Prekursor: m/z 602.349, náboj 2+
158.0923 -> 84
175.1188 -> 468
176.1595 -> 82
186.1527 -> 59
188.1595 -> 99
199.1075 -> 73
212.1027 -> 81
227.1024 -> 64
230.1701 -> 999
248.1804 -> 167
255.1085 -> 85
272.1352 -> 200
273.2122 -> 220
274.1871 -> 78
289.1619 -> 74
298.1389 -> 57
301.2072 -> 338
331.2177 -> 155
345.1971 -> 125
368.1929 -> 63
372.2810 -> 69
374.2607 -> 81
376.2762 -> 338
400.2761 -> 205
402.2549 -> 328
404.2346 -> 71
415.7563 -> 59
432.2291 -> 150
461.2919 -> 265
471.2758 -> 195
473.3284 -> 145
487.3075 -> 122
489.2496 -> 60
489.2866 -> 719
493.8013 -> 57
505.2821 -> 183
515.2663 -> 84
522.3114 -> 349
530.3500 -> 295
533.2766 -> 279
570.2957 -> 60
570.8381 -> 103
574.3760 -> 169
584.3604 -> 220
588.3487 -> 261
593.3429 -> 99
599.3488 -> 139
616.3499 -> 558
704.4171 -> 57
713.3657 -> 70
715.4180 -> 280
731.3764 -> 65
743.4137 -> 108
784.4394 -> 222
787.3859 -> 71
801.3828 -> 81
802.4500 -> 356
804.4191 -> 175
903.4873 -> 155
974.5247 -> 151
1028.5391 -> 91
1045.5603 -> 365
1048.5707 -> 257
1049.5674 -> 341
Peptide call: [TMT6plex]-AVSEVSINR [99%]
Mods: a TMT 6/10/11-plex tag on the N-terminus; Molecular formula: C48[13C]4H91N14[15N]O17; Monoisotopic mass: 1202.6822 Da; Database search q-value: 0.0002; From protein: Disks large-associated protein 1 (Dlgap1, P97836); Location: 416-424; Organism: Rattus norvegicus; Observed mass: 1202.683 Da; Order not shown by the fragments: none
Fragment assignments: 158.0923 = y1-17, 175.1188 = y1, 230.1701 = whole tag, 272.1352 = y2-17, 273.2122 = a1, 289.1619 = y2, 301.2072 = b1, 372.2810 = a2, 400.2761 = b2, 487.3075 = b3, 588.3487 = y5, 593.3429 = precursor-18^2, 616.3499 = b4, 715.4180 = b5, 784.4394 = b6-18, 802.4500 = b6, 804.4191 = y7, 903.4873 = y8

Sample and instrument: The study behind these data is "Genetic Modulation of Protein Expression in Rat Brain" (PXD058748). Biological source: Rattus norvegicus. The sample: material: whole brain. Peptides were produced with trypsin as the protease. The instrument was Orbitrap Fusion, and the fragmentation method was HCD.